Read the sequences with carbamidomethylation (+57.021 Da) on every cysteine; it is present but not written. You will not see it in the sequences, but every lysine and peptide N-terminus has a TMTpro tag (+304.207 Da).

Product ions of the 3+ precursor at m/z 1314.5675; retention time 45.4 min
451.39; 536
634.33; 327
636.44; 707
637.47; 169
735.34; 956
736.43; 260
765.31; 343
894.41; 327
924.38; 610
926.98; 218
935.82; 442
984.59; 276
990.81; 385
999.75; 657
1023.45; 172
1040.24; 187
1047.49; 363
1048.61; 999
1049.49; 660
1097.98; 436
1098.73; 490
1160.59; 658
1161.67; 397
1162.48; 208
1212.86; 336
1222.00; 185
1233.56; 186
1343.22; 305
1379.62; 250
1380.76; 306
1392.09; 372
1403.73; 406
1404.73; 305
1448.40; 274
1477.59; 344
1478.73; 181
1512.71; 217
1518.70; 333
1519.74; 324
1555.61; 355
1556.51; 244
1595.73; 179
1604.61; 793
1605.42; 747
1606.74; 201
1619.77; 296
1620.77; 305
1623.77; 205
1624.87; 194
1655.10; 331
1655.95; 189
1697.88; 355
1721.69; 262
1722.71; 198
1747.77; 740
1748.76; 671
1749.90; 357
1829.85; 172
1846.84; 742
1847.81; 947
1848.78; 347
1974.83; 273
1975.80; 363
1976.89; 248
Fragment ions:
y1 451.39
b3 634.33
y3 636.44
y3 isotope 637.47
b4 735.34
b4 isotope 736.43
y4 765.31
y5 894.41
b14(2+) 924.38
y13(2+) 926.98
y14(2+) 984.59
y6 1023.45
b7 1047.49
y15(2+) 1048.61
y16(2+) 1097.98
b8 1160.59
b8 isotope 1161.67
y18(2+) 1212.86
y10-98 1379.62
b10 1403.73
b10 isotope 1404.73
y22(2+) 1448.40
y10 1477.59
y10 isotope 1478.73
b11 1518.70
b11 isotope 1519.74
y24(2+) 1555.61
y25(2+) or b26-98(2+) 1604.61
y11 1606.74
b12 1619.77
b12 isotope 1620.77
y12-98 1623.77
y12-98 isotope 1624.87
y26(2+) 1655.10
y12 1721.69
y12 isotope 1722.71
b13 1747.77
b13 isotope 1748.76
b14-17 1829.85
b14 1846.84
b14 isotope 1847.81
b15 1974.83
b15 isotope 1975.80
Plausible peptides:
- AEETPSQLDQDTQVQDMDEGS(ph)DDEEEGQK (confident, 99%)
Chemical formula: C143[13C]14H248N37[15N]4O72PS
Calculated mass: 3940.6814 Da
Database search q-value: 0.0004
Protein's organism: Mus musculus

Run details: Source species: Mus musculus. Sample details: strain: Collaborative Cross strains (mixed in multiplex); material: kidney; treatment: fasted 6 hours; extract: Fe-NTA phosphopeptide enrichment; multiplexed samples: male and female mice of 58 Collaborative Cross strains plus pooled reference. The digestion used trypsin. Dissociation method: CID. Fragments were measured at unit resolution, so match them within 0.5 m/z.